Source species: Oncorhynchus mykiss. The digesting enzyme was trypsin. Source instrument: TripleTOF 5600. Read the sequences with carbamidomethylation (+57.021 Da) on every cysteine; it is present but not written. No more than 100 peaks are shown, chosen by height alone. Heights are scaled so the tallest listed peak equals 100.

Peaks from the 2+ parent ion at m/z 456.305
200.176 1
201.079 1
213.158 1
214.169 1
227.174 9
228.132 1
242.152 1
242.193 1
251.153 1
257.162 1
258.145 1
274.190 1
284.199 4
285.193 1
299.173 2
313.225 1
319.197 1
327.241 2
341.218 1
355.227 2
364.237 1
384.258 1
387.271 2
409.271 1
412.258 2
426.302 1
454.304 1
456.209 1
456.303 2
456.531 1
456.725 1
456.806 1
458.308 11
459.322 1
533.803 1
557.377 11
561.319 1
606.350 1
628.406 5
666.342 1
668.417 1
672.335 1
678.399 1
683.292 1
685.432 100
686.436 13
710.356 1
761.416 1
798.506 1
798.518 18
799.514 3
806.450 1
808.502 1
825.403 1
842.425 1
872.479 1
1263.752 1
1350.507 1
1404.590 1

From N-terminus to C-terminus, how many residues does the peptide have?
The peptide has 9 residues.

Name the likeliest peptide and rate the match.
  ILGAVAIVR (99%)

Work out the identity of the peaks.
int(IV) 213.158 | b2 227.174 | int(GAV) 228.132 | y2-NH3 257.162 | y2 274.190 | b3 284.199 | int(GAVA) 299.173 | int(LGAV) 341.218 | y3 387.271 | b5 454.304 | p++ 456.303 | p++ isotope 456.806 | y4 458.308 | y5 557.377 | y6 628.406 | y7 685.432 | y7 isotope 686.436 | y8 798.518 | y8 isotope 799.514

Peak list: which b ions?
b2, b3 and b5.

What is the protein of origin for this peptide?
Vinculin (A0A8C7VBY2), residues 824 to 832 (not unique: other genes encoding it, 5).

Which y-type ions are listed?
y2, y3, y4, y5, y6, y7 and y8.

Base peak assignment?
m/z 685.432 is due to y7, that is, the last 7 residues (GAVAIVR), charge 1+.